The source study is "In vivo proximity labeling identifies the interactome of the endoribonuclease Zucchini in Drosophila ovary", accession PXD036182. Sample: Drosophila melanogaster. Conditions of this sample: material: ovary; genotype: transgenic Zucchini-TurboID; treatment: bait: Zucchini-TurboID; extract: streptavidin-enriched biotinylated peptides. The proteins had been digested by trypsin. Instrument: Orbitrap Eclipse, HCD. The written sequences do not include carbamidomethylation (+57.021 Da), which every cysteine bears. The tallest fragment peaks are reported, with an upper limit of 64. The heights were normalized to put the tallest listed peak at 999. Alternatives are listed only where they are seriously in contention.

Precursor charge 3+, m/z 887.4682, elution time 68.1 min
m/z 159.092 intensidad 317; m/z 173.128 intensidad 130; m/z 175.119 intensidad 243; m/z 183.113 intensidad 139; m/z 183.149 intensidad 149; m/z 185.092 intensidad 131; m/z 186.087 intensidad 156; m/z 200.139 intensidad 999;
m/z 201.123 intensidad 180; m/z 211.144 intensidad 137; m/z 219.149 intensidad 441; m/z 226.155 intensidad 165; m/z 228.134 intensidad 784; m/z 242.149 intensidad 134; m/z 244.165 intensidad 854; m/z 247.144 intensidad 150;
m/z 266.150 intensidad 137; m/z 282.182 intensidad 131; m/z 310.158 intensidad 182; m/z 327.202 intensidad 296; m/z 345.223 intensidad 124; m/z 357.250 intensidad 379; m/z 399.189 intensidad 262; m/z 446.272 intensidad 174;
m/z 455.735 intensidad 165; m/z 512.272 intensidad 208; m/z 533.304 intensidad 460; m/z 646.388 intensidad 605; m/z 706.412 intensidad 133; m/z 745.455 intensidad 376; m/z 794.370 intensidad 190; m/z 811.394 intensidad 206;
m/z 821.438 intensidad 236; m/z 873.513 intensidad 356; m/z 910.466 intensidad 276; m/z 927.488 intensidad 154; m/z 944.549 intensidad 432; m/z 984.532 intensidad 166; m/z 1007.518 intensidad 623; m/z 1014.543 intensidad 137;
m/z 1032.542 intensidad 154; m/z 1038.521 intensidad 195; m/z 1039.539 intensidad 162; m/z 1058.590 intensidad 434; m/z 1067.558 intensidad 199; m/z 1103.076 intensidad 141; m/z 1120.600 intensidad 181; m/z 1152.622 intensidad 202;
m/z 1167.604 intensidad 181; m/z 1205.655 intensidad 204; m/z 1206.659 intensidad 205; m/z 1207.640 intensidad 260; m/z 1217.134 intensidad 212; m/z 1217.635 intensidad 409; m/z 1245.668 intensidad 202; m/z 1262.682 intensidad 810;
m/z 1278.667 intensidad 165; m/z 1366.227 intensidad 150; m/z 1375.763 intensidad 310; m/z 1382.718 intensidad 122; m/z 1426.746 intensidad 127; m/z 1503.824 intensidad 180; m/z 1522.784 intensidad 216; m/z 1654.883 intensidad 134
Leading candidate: NIVEAAAVRDITEASIWDSYVLPK
Certainty: 99%
Not ruled out: none
Modified residues: none; Error: -1.1 ppm; Intensity explained: 43%; From protein: Small ribosomal subunit protein eS26 (RpS26, P13008); Position in protein: 43-66; Protein's organism: Drosophila melanogaster; Observed mass: 2659.383 Da
Peak identities: {"159.092": "imm. W", "200.139": "a(2)", "226.155": "y(2)-H2O", "228.134": "b(2)", "242.149": "internal-AAV", "244.165": "y(2)", "327.202": "b(3)", "357.250": "y(3)", "706.412": "y(6)", "821.438": "y(7)", "1007.518": "y(8)", "1039.539": "b(10)", "1067.558": "y(19)++", "1103.076": "y(20)++", "1120.600": "y(9)", "1152.622": "b(11)", "1167.604": "y(21)++", "1207.640": "y(10)", "1217.134": "y(22)++", "1217.635": "y(22)++ M+1", "1278.667": "y(11)", "1382.718": "b(13)", "1522.784": "b(15)-H2O"}
Likely also present: FVPSVDINANVQIGFNAQVLSTGLR (3+, m/z 887.14): y(1) 175.119, b(2) 247.144, y(3) 345.223, y(4) 446.272, y(5) 533.304, y(6) 646.388, y(7) 745.455, y(8) 873.513, y(9) 944.549, y(10) 1058.590, y(11) 1205.655, y(12) 1262.682, y(13) 1375.763, y(14) 1503.824